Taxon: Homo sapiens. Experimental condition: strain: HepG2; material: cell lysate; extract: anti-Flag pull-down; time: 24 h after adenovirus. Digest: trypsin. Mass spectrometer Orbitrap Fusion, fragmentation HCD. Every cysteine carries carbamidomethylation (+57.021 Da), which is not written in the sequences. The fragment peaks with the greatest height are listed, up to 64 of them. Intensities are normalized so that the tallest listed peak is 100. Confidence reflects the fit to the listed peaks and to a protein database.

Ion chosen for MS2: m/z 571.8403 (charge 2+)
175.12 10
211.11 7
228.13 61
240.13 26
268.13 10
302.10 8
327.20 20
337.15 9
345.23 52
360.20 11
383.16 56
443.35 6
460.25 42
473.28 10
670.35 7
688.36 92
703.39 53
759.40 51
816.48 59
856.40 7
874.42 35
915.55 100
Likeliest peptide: VQVLMVLGAGR
Assignment confidence: 0.99
Close rivals: none found
Elemental formula: C50H91N15O13S; Precursor error: +1.7 ppm; Matched intensity: 45%; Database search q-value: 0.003; Protein: Protein arginine N-methyltransferase 5 (PRMT5, O14744); Protein positions: 358-368; Species: Homo sapiens; Observed mass: 1141.666 Da
Annotation:
175.12,y1
211.11,b2-NH3
228.13,b2
327.20,b3
360.20,y4
473.28,y5
703.39,y7
816.48,y8
915.55,y9